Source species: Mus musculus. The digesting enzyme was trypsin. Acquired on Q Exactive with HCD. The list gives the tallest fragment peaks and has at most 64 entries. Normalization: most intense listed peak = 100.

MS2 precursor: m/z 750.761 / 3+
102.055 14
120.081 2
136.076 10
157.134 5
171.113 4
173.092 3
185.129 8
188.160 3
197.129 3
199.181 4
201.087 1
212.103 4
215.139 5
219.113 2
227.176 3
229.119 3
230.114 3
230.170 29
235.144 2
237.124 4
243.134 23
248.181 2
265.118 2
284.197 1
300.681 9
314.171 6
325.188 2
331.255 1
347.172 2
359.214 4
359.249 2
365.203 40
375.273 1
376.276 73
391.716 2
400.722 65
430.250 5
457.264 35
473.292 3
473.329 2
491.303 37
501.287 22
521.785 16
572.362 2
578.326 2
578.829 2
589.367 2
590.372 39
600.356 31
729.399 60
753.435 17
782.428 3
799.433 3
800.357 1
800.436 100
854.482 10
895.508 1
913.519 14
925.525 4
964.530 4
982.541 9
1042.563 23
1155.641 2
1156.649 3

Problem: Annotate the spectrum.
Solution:
m/z 376.276: y1 +K(+229.16)
m/z 491.303: y2 +D
m/z 590.372: y3 +V
m/z 753.435: y4 +Y
m/z 854.482: y5 +T
m/z 925.525: y6 +A
m/z 982.541: y7 +G
m/z 359.214: b1 +(+229.16)-E
m/z 430.250: b2 +A
m/z 501.287: b3 +A
m/z 600.356: b4 +V
m/z 729.399: b5 +E
m/z 800.436: b6 +A
m/z 913.519: b7 +L
m/z 1042.563: b8 +E
m/z 1155.641: b9 +L
m/z 359.249: y1-NH3
m/z 572.362: y3-H2O
m/z 964.530: y7-H2O
m/z 782.428: b6-H2O
m/z 895.508: b7-H2O
m/z 473.292: a3
m/z 157.134: int(AL-CO)
m/z 171.113: int(AV)
m/z 173.092: int(AT)
m/z 185.129: int(AL)
m/z 199.181: int(LL-CO)
m/z 201.087: int(EA)
m/z 212.103: int(GAT-H2O)
m/z 215.139: int(LE-CO)
m/z 227.176: int(LL)
m/z 229.119: int(VE)
m/z 230.114: int(GAT)
m/z 237.124: int(TY-CO)
m/z 243.134: int(LE)
m/z 265.118: int(TY)
m/z 284.197: int(LLG)
m/z 314.171: int(EAL)
m/z 102.055: imm(E)
m/z 136.076: imm(Y)
m/z 230.170: intact tag
m/z 1156.649: b9 iso1

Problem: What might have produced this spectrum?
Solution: (+229.16)-EAAVEALELLGATYVDK(+229.16), probability 99%

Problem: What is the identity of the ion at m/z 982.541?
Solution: The ion y7 accounts for m/z 982.541: the last 7 residues (GATYVDK), charge 1+.

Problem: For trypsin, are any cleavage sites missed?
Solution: No missed sites.

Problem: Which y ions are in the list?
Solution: y1, y2, y3, y4, y5, y6 and y7.

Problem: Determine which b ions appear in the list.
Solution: b1, b2, b3, b4, b5, b6, b7, b8 and b9.